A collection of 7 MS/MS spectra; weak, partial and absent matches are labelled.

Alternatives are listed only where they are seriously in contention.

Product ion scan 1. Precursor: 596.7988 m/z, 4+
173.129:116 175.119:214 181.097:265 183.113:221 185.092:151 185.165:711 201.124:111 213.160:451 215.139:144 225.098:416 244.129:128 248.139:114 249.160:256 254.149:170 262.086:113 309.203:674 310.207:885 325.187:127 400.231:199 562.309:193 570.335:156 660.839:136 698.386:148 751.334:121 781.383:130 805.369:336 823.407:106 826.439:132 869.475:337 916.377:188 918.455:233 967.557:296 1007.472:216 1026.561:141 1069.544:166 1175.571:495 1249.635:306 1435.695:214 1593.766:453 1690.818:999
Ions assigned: -
Ranking: unassigned

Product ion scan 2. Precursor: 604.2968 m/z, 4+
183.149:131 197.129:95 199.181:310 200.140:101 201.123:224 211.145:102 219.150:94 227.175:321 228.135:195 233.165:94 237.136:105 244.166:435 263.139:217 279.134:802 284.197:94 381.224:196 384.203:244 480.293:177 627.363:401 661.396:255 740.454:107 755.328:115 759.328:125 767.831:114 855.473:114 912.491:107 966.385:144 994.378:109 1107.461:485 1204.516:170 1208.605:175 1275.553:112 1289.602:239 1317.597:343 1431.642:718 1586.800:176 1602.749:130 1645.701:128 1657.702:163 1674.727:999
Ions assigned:
  244.166 y2 +PK
  381.224 y3 +H
  480.293 y4 +V
  627.363 y5 +F
  855.473 y7 +DL
  912.491 y8 +G
  994.378 b9
  1107.461 b10 +I
  1204.516 b11 +P
  1317.597 b12 +I
  1431.642 b13 +N
  1674.727 b16 +AGD
  1657.702 b16-NH3
  966.385 a9
  1289.602 a12
  183.149 int(IP-CO)
  200.140 int(QV-CO)
  211.145 int(IP)
  228.135 int(QV)
  237.136 int(VH)
  384.203 int(FVH)
Ranking:
* GVEEGQEQVIPINAGDLFVHPK with a calcium ion in place of two protons (+37.947 Da) (unlocalised), very likely, 90%

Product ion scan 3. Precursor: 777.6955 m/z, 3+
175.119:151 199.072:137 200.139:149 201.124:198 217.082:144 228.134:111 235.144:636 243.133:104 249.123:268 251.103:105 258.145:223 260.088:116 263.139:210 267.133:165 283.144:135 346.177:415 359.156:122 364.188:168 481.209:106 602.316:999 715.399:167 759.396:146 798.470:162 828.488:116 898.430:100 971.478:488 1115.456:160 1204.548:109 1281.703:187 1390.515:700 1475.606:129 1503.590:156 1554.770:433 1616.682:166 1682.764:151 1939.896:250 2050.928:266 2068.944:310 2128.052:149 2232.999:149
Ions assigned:
  602.316 y6
  715.399 y7 +I
  828.488 y8 +L
  1682.764 y15
  898.430 y16²⁺ +I
  1939.896 y18 +GS
  2068.944 y19 +E
  263.139 b2 +VY
  1390.515 b12
  1503.590 b13 +I
  1616.682 b14 +L
  258.145 y2-H2O
  2050.928 y19-H2O
  235.144 a2
  364.188 a3
  1475.606 a13
  199.072 int(SE-H2O)
  201.124 int(SI)
  217.082 int(SE)
  243.133 int(LE)
  359.156 int(AASE)
Ranking:
* VYEGSILEADC(+57.02)DILIPAASEK with a calcium ion in place of two protons (+37.947 Da); the site is not settled, toss-up, 40%

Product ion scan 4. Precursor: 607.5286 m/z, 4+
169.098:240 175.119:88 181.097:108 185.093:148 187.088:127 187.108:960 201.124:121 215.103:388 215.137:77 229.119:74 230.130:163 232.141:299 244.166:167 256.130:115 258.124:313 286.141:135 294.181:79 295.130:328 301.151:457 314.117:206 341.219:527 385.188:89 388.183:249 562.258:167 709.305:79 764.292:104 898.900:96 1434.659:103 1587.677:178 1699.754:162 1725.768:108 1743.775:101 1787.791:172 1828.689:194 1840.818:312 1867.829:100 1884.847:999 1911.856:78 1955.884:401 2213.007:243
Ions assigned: -
Ranking: no peptide assigned

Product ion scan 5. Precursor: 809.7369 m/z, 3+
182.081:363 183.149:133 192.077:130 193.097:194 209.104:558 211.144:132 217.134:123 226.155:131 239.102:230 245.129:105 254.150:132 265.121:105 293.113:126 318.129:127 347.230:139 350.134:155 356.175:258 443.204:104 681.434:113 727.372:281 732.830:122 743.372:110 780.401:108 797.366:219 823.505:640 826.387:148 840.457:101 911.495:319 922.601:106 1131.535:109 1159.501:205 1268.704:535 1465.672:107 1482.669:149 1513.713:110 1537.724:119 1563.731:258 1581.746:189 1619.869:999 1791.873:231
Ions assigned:
  347.230 y3 +SKL
  727.372 y6 +H(+57.02)AD
  840.457 y7 +I
  911.495 y8 +A
  1268.704 y11 +PFI
  209.104 b2 +AH
  356.175 b3 +F
  443.204 b4 +S
  1159.501 b11
  826.387 b8-H2O
Ranking:
* AHFSISNSAEDPFIAIH(+57.02)ADSKL, long shot, 35%
* AHFSISNSAEDPFIAIHAD(+57.02)SKL, long shot, 5%

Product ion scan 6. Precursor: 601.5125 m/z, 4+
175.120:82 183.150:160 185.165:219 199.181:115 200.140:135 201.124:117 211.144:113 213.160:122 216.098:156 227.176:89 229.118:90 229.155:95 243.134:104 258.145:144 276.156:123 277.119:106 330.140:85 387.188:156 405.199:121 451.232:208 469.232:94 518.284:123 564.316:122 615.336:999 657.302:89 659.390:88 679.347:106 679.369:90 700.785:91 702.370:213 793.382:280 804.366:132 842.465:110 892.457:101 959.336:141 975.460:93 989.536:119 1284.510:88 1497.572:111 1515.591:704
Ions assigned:
  276.156 y2 +EK
  405.199 y3 +E
  518.284 y4 +I
  615.336 y5 +P
  702.370 y6 +S
  216.098 b2 +TN
  330.140 b3 +N
  959.336 b8
  1515.591 b14
  258.145 y2-H2O
  387.188 y3-H2O
  1497.572 b14-H2O
  183.150 int(PI-CO)
  211.144 int(PI)
  243.134 int(IE)
  469.232 int(PIEE)
Ranking:
* TNNIAYEDVVGGEDWSPIEEK with a calcium ion in place of two protons (+37.947 Da) (unlocalised), toss-up, 40%

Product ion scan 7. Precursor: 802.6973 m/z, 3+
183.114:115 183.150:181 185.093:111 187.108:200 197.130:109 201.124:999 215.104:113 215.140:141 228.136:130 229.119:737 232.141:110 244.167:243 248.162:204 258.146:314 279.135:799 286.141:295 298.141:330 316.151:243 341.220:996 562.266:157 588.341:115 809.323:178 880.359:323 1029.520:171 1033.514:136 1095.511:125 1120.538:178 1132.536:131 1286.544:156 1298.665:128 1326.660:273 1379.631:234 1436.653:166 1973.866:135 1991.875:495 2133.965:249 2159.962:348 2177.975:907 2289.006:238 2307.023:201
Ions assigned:
  248.162 y2 +TK
  1033.514 y9
  1120.538 y10 +S
  1991.875 y17
  2177.975 y19 +SV
  2307.023 y20 +E
  229.119 b2 +VE
  316.151 b3 +S
  1286.544 b11
  1973.866 y17-H2O
  2159.962 y19-H2O
  2289.006 y20-H2O
  298.141 b3-H2O
  201.124 a2
  185.093 int(SP)
  187.108 int(SV)
  197.130 int(TL-H2O)
  215.140 int(TL)
Ranking:
* VESVFETLVEDSPEEESTLTK plus a calcium ion in place of two protons (+37.947 Da), site not determined, toss-up, 40%

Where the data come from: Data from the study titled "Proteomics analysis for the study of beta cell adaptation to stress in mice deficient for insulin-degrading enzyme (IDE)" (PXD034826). Species: Mus musculus. The study asks how deficiency of insulin-degrading enzyme (IDE) affects protein homeostasis and the unfolded protein response in pancreatic beta cells. Islets from three IDE knockout and three wild-type non-obese diabetic (NOD) mice were compared by label-free proteomics, each sample injected three times. Islets (~100 per mouse) lysed in RIPA, ethanol-precipitated, reduced/alkylated (TCEP/CAA), trypsin digested; nanoLC on 50 cm C18 column, 180 min gradient, Q Exactive Plus, top-10 data-dependent HCD, triplicate injections. Proteins were cut into peptides with trypsin. Where isotope peaks gave a fragment's charge, it was converted to its singly charged m/z.